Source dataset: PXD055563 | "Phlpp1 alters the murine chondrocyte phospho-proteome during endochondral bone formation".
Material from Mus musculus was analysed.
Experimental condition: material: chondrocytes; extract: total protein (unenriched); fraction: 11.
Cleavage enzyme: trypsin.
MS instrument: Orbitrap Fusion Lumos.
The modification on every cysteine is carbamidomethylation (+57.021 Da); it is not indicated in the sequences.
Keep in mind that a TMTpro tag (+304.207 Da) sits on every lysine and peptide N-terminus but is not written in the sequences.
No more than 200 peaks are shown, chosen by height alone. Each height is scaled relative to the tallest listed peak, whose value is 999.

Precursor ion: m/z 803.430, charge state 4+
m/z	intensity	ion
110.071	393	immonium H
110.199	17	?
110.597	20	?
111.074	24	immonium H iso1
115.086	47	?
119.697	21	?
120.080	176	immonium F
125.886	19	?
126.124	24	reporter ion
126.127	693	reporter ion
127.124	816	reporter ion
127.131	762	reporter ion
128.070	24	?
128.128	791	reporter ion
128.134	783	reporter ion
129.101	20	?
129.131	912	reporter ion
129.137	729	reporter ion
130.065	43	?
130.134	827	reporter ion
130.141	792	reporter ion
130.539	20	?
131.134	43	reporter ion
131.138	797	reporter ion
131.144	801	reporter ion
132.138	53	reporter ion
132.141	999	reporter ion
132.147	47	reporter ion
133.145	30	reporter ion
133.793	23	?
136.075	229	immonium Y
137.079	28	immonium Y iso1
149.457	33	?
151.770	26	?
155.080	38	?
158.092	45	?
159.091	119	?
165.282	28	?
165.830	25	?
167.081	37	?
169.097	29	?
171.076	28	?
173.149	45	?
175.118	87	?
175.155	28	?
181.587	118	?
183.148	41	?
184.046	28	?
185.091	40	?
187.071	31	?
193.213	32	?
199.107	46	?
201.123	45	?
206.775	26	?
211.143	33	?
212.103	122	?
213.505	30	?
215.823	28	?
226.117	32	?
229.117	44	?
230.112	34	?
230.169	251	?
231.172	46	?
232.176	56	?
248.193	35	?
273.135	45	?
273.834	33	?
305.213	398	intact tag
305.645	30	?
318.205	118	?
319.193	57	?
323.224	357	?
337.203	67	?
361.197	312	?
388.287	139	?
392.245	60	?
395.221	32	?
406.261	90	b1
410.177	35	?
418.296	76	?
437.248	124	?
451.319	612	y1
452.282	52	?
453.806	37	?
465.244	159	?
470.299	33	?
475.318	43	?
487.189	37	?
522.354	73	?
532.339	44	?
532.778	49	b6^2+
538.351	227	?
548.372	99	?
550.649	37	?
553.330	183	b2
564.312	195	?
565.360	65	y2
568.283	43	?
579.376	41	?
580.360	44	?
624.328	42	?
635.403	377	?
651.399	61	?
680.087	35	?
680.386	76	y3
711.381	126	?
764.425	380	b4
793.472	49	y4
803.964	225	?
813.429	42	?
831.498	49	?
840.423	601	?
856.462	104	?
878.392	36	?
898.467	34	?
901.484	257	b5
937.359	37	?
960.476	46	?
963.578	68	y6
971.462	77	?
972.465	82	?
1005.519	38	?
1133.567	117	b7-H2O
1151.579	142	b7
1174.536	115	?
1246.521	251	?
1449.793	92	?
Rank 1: TFPNHYSIVTGLYPESHGIIDNK (0.99)
Formula: C135[13C]14H226N32[15N]4O42; Theoretical neutral mass: 3209.7006 Da; Cleavages seen: 11 of 22; Protein: Ectonucleotide pyrophosphatase/phosphodiesterase family member 1 (Enpp1, P06802); Protein positions: 238-260; Order taken from the database: P3-N4, I8-H17, G18-I19